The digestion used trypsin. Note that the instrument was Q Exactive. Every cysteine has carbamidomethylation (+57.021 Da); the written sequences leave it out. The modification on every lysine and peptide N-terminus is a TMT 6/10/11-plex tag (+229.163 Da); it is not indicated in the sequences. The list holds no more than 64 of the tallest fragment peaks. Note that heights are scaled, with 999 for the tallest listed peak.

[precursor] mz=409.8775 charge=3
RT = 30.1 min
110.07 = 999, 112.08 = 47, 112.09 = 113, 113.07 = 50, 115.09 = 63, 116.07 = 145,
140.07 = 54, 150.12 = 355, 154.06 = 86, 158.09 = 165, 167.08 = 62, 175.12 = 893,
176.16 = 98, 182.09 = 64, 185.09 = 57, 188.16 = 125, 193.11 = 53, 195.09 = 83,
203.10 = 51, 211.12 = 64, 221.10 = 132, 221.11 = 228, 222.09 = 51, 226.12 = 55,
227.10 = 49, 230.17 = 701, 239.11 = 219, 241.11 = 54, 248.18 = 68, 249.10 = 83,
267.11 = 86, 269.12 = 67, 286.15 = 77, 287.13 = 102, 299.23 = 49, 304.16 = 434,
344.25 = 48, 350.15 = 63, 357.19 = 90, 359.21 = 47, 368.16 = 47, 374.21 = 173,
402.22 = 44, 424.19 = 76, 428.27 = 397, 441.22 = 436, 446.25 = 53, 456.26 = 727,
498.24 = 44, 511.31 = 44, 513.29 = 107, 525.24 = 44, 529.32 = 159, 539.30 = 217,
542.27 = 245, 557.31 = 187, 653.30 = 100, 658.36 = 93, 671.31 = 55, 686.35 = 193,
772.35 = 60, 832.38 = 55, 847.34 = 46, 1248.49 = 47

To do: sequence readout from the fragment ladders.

The precursor m/z of 409.8775 at charge 3+ translates to a neutral mass of 1226.611 Da.

y ladder from the C-terminus, baseline water + proton = 19.018:
y1 175.12: +156.10 = R
y2 304.16: +129.04 = E
y3 441.22: +137.06 = H
y4 542.27: +101.05 = T
y5 671.31: +129.04 = E
y6 772.35: +101.04 = T
Step from the final y ion to the whole peptide (MH+): 455.27 = a gap that may be E + P, after taking off the terminal +229.16 (this step gives no order)

b ladder (N-terminus first), start = proton (1.007):
b2 456.26: +455.25 = a gap that may be E + P, after taking off the terminal +229.16 (this step gives no order)
b3 557.31: +101.05 = T
b4 686.35: +129.04 = E

That gives <gap 455.25>TETHER; these steps do not settle the rest.

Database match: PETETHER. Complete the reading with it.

- [TMT6plex]-PE: calculated 455.258, observed 455.25
The whole peptide comes to 1226.609 Da, against 1226.611 measured.

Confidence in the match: 99%
Annotation: imm. H (110.07) | imm. R-NH3 (112.09) | y1-NH3 (158.09) | y1 (175.12) | int TH-CO (211.12) | int TH-H2O (221.10) | y3 2+ (221.11) | tag ion (230.17) | int TH (239.11) | int HE-H2O (249.10) | int HE (267.11) | y2-H2O (286.15) | y2-NH3 (287.13) | a1 (299.23) | y2 (304.16) | int ETH-H2O (350.15) | int ETH (368.16) | y3-NH3 (424.19) | a2 (428.27) | y3 (441.22) | b2 (456.26) | y4-NH3 (525.24) | a3 (529.32) | b3-H2O (539.30) | y4 (542.27) | b3 (557.31) | y5-H2O (653.30) | a4 (658.36) | y5 (671.31) | b4 (686.35) | y6 (772.35)